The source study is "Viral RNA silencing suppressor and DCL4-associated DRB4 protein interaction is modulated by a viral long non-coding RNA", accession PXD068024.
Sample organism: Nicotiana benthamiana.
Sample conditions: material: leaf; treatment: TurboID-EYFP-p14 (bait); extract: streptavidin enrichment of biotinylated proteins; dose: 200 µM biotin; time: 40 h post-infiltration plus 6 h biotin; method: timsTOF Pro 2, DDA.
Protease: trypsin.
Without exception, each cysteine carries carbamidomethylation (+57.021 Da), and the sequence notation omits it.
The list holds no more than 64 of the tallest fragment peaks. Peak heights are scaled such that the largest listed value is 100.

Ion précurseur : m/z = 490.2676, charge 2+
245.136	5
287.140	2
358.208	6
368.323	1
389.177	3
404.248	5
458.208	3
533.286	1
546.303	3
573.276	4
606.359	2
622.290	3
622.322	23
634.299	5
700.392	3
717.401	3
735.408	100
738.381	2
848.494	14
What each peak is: 245.136 is b2; 404.248 is y4; 622.322 is y6; 717.401 is y7-H2O; 735.408 is y7; 848.494 is y8
First choice: MILMSGLSK, probability 99%
Modifications: none; Chemical formula: C42H78N10O12S2; Bonds covered: 4 of 8; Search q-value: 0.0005; Precursor neutral mass: 978.521 Da; Order not fixed by the main ion series: M4-S5, G6-K9